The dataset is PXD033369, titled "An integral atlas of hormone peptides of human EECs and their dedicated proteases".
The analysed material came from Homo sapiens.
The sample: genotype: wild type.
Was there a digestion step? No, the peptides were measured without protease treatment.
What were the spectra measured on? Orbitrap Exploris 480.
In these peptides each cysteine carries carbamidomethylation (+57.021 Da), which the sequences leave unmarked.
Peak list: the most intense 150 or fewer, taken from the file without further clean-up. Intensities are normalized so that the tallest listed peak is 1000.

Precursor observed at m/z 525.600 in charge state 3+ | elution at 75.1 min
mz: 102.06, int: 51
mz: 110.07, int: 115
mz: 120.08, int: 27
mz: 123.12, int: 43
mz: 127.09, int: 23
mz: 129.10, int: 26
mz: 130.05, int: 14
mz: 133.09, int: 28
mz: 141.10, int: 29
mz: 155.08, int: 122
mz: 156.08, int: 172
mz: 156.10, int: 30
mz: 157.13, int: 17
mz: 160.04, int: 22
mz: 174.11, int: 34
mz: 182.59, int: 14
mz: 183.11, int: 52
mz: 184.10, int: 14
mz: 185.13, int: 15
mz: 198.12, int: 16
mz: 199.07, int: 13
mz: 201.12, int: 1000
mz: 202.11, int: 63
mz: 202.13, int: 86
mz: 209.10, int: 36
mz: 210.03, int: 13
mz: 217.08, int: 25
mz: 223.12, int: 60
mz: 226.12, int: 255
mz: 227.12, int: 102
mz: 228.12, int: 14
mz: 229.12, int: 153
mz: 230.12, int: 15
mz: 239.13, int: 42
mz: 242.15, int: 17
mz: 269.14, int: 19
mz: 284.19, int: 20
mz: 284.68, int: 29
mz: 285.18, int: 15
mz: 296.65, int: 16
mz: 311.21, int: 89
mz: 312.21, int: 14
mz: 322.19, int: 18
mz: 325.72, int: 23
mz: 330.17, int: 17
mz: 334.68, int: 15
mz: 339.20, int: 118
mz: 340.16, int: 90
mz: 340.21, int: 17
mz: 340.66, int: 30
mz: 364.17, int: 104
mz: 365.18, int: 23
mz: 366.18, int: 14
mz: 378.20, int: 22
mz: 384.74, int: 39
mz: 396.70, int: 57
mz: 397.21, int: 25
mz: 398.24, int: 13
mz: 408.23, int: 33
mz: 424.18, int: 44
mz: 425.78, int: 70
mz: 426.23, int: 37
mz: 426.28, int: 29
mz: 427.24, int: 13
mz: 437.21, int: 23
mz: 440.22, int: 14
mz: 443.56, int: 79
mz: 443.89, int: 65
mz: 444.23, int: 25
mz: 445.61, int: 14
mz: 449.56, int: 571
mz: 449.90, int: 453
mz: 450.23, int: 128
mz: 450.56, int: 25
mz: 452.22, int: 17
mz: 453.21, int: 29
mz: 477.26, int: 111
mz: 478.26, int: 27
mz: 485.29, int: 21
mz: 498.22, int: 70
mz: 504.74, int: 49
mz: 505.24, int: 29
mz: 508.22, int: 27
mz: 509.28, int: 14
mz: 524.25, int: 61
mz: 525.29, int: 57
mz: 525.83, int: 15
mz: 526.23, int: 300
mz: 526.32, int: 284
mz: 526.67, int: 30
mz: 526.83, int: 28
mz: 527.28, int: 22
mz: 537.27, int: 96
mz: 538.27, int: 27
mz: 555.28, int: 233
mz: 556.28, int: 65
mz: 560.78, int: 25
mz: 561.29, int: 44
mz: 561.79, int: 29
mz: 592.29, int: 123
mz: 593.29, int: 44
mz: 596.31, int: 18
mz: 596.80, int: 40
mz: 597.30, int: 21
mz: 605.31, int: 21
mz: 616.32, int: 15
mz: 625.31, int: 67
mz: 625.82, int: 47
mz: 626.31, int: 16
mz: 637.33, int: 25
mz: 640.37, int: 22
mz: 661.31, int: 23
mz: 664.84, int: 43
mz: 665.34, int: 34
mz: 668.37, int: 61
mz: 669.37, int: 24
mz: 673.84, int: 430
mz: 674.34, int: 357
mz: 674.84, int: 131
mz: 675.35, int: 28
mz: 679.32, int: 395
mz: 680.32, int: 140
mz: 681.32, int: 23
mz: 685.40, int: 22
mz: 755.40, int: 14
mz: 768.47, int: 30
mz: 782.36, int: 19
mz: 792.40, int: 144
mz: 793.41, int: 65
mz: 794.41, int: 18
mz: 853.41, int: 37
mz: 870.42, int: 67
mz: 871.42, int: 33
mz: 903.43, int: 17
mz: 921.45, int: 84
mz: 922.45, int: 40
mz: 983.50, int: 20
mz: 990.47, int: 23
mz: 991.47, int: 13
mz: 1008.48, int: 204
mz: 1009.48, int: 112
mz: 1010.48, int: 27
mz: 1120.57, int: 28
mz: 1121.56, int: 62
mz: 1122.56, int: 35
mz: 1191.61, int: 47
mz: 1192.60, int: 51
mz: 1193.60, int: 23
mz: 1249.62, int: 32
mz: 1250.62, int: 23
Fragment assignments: y1 +H 156.08 | y2 +A 227.12 | y3 +H 364.17 | y3++ 182.59 | y4 +L 477.26 | y4++ 239.13 | y5 +D 592.29 | y5++ 296.65 | y6 +S 679.32 | y6++ 340.16 | y7 +L 792.40 | y7++ 396.70 | y8 +E 921.45 | y9 +S 1008.48 | y9++ 504.74 | y10 +L 1121.56 | y10++ 561.29 | y11 +A 1192.60 | y11++ 596.80 | y12 +G 1249.62 | y12++ 625.31 | y13++ +P 673.84 | y13+++ 449.56 | b2 +DL 229.12 | b10 983.50 | y2-H2O 209.10 | y6-H2O 661.31 | y8-H2O 903.43 | y8-H2O++ 452.22 | y9-H2O 990.47 | y13-H2O++ 664.84 | a2 201.12 | int. PG-CO 127.09 | int. PG 155.08 | int. AL-CO 157.13 | int. AL 185.13 | int. SE-H2O 199.07 | int. SE 217.08 | int. PGA 226.12 | int. GAL 242.15 | int. LHA 322.19 | int. LSE 330.17 | int. LPGA 339.20 | int. DLH 366.18 | int. PGALS 426.23 | int. DLHA 437.21 | int. SDLH 453.21 | int. PGALSE 555.28 | imm E 102.06 | imm H 110.07 | a2 iso1 202.13 | y2 iso1 228.12 | b2 iso1 230.12 | int. LPGA iso1 340.21 | y6++ iso1 340.66 | y3 iso1 365.18 | y7++ iso1 397.21 | int. PGALS iso1 427.24 | y13+++ iso1 449.90 | y13+++ iso2 450.23 | y13+++ iso3 450.56 | y4 iso1 478.26 | y9++ iso1 505.24 | int. PGALSE iso1 556.28 | y10++ iso1 561.79 | y5 iso1 593.29 | y11++ iso1 597.30 | y12++ iso1 625.82 | y13-H2O++ iso1 665.34 | y13++ iso1 674.34 | y13++ iso2 674.84 | y13++ iso3 675.35 | y6 iso1 680.32 | y6 iso2 681.32 | y7 iso1 793.41 | y7 iso2 794.41 | y8 iso1 922.45 | y9-H2O iso1 991.47 | y9 iso1 1009.48 | y9 iso2 1010.48 | y10 iso1 1122.56 | y11 iso1 1193.60 | y12 iso1 1250.62
Proposed sequence: DLPGALSELSDLHAH (prob. 99%)
PTMs: none
Molecular formula: C68H107N19O24
Explained intensity: 74%
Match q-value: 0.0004
Species: Bos taurus